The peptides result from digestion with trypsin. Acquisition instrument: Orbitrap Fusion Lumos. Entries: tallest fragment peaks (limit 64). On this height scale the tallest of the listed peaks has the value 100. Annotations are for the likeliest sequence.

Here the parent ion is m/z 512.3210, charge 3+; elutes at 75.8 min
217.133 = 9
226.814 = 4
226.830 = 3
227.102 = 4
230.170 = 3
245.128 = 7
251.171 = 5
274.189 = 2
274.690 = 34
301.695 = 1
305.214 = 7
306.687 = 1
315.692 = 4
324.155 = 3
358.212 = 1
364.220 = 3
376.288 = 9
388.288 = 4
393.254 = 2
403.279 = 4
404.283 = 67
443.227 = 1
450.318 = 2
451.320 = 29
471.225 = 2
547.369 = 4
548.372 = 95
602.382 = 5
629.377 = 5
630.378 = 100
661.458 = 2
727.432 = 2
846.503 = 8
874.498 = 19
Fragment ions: 451.320 -> y1 +K[TMTpro] | 548.372 -> y2 +P | 274.690 -> y2^2 | 661.458 -> y3 +I | 404.283 -> b1 +[TMTpro]-V | 630.378 -> b3 +PE | 727.432 -> b4 +P | 874.498 -> b5 +F | 376.288 -> a1 | 602.382 -> a3 | 846.503 -> a5 | 217.133 -> internal PF-28 | 227.102 -> internal PE | 245.128 -> internal PF | 324.155 -> internal PEP | 358.212 -> internal PFI | 471.225 -> internal PEPF | 305.214 -> cleaved tag
First choice: [TMTpro]-VPEPFIPK[TMTpro]
Conf.: high, 99%
Molecular formula: C62[13C]14H121N11[15N]4O17 | Mass error: -0.3 ppm | Bonds covered: 6 of 7 | Measured neutral mass: 1533.941 Da